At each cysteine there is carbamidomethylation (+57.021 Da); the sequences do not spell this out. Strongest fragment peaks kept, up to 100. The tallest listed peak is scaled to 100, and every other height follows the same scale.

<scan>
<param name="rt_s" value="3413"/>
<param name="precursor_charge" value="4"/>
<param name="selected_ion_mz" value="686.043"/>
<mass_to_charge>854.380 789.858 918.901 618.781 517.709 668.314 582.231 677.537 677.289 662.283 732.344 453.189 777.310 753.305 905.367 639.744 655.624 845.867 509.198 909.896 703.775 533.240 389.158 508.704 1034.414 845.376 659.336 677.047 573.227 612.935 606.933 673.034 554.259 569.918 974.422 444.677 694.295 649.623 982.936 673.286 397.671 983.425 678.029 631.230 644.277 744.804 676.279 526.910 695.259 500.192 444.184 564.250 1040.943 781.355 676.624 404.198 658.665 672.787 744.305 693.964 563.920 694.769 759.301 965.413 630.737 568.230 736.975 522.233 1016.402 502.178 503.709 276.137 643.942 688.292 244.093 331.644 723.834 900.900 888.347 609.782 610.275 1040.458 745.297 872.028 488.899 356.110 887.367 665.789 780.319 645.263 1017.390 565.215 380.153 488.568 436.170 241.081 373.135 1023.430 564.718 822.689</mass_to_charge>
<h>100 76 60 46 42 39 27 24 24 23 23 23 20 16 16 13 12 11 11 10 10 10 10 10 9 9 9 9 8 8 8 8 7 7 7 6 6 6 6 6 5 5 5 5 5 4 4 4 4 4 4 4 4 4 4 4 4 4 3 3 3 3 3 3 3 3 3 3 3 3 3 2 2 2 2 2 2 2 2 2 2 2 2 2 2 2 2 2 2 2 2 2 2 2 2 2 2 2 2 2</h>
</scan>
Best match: KM[Oxidation]QEEDQEEDQVEAEASADEMRK
Confidence: 0.99
Calculated mass: 2740.1440 Da
Bond coverage: 12 of 22
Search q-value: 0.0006
Organism: Mus musculus
Residues whose order the peaks leave open: K1-M2, A14-K23
Peak labels: y15^2 at 854.380, y14^2 at 789.858, y16^2 at 918.901, y11^2 at 618.781, b8^2 at 517.709, y12^2 at 668.314, b9^2 at 582.231, b5 at 662.283, y13^2 at 732.344, b7^2 at 453.189, b6 at 777.310, b12^2 at 753.305, b7 at 905.367, b10^2 at 639.744, y17^3 at 655.624, y15-NH3^2 at 845.867, b8-NH3^2 at 509.198, y16-H2O^2 at 909.896, b11^2 at 703.775, b4 at 533.240, b6^2 at 389.158, b8-H2O^2 at 508.704, b8 at 1034.414, y15-H2O^2 at 845.376, b9-H2O^2 at 573.227, y16^3 at 612.935, y10^2 at 554.259, y15^3 at 569.918, y17-NH3^2 at 974.422, b7-NH3^2 at 444.677, y18^3 13C at 694.295, y17^2 at 982.936, b10-NH3^2 at 631.230, b5-H2O at 644.277, b12-H2O^2 13C at 744.804, y14^3 at 526.910, b11-NH3^2 at 695.259, b7-H2O^2 at 444.184, b3 at 404.198, b12-H2O^2 at 744.305, y18^3 at 693.964, b11-H2O^2 at 694.769, b6-H2O at 759.301, b10-H2O^2 at 630.737, y19^3 at 736.975, b8-H2O at 1016.402, internal-QEED at 502.178, b2 at 276.137, internal-DQ at 244.093, b5^2 at 331.644, y13-NH3^2 at 723.834, b7-NH3 at 888.347, y11-H2O^2 at 609.782, y11-NH3^2 at 610.275, y13^3 13C at 488.899, b7-H2O at 887.367, b5-NH3 at 645.263, b8-NH3 at 1017.390, b6-H2O^2 at 380.153, y13^3 at 488.568, internal-EDQ at 373.135, y21^3 at 822.689

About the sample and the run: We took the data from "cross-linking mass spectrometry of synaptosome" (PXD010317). Organism(s): Mus musculus. Sample conditions: run type: fraction series; strain: C57BL/6; material: cerebellum; extract: synaptosome fraction; treatment: DSSO cross-linking; fraction: SCX fraction 17. The proteins were cleaved with trypsin. The mass spectrometer used was LTQ Orbitrap Elite, with CID as the fragmentation method.